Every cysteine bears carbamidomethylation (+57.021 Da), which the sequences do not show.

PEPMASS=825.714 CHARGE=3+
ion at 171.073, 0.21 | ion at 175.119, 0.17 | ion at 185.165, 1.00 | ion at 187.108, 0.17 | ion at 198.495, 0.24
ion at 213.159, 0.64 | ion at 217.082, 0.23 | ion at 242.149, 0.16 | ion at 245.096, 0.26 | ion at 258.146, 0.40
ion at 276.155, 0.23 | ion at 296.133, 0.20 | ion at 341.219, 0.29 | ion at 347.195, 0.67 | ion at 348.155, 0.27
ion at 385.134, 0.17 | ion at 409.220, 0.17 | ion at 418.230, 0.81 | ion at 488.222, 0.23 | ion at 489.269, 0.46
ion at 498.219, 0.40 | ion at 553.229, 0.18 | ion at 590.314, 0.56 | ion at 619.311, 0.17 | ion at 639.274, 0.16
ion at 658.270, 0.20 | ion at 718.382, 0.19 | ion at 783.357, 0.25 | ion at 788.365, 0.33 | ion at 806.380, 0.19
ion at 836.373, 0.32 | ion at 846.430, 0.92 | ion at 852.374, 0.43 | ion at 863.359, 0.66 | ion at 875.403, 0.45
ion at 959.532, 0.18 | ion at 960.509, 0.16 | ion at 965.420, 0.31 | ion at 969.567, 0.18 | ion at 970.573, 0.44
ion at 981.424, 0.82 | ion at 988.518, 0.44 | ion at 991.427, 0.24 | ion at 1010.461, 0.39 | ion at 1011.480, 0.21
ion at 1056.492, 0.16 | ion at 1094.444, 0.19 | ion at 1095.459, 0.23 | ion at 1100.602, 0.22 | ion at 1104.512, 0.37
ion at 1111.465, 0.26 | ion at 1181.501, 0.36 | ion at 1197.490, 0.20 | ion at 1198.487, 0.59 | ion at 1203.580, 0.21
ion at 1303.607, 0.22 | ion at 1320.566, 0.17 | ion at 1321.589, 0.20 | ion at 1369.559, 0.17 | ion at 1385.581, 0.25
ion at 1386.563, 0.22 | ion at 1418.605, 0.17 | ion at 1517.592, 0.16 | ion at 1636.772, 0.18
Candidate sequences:
1. VLQSAFEALMSTSEEDM(+15.99)TAAAEK	0.80
2. VLQSAFEALM(+15.99)STSEEDMTAAAEK	0.15
The doubt is over which residue is modified.
Protein match: Mannose-6-phosphate isomerase (SMACR_06928, A0A8S8ZS65)
Location: 148-170
Measured neutral mass: 2474.120 Da
Ions assigned (best match):
185.165	a2
846.430	b8
981.424	y9
418.230	y4
347.195	y3
213.159	b2
590.314	y6
489.269	y5
852.374	y8
258.146	y2-H2O
341.219	b3
348.155	internal AFE
1385.581	y13
276.155	y2
1197.490	y11
959.532	b9
Probably mixed in: ETDGLLVLAFDAQLQSHDDYAR (3+), giving y1 175.119, y3 409.220, y5 639.274, y7 863.359, y8 991.427, y9 1104.512, y11 1303.607

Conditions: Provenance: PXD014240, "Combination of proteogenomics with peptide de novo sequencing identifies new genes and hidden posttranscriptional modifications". Species: Sordaria macrospora. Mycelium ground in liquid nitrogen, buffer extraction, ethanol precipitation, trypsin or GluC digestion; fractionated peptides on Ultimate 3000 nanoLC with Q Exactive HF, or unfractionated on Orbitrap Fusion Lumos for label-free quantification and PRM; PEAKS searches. Recorded for this sample: strain: R19027 (wild type); genotype: wild type; genome: PRJNA391581; material: mycelium; time: 7 days; medium: BMM liquid medium; method: trypsin digestion, pH 8. Digestion of the proteins employed trypsin.